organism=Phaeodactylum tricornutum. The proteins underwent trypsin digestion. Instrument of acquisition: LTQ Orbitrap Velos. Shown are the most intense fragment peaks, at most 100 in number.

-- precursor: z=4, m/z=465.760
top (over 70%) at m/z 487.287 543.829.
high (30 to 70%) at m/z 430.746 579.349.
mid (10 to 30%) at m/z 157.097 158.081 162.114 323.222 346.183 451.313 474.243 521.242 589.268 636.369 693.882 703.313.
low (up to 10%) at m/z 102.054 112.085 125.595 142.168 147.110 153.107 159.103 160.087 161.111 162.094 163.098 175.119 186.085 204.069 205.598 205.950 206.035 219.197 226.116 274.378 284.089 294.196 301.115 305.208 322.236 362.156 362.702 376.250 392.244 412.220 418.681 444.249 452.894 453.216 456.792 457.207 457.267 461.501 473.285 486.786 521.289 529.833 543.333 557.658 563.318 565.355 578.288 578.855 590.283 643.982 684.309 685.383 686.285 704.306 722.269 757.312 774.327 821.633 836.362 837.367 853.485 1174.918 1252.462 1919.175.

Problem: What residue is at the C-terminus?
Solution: That is arginine (R).

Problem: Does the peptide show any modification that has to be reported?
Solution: Yes, namely an iTRAQ 8-plex tag on the N-terminus.

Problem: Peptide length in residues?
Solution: 14 residues long.

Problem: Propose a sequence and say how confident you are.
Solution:
1. [iTRAQ8plex]-NGRVEIIANDQGNR: 90%

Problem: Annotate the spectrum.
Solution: 102.05 -> immonium E | 112.09 -> immonium R-NH3 | 175.12 -> y1 | 186.09 -> internal AN | 301.12 -> internal AND | 346.18 -> y3 | 430.75 -> b5²⁺ | 457.21 -> y4-NH3 | 461.50 -> prec-NH3⁴⁺ | 474.24 -> y4 | 487.29 -> b6²⁺ | 543.83 -> b7²⁺ | 579.35 -> b8²⁺ | 589.27 -> y5 | 636.37 -> b9²⁺ | 686.29 -> y6-NH3 | 693.88 -> b10²⁺ | 703.31 -> y6 | 757.31 -> y7-NH3

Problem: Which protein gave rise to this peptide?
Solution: ER luminal binding protein (BiP, B7FUB7), residues 50 to 63.

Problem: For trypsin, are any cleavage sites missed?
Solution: After R3; 1 in total.

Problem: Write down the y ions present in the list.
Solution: y1, y3, y4, y5 and y6.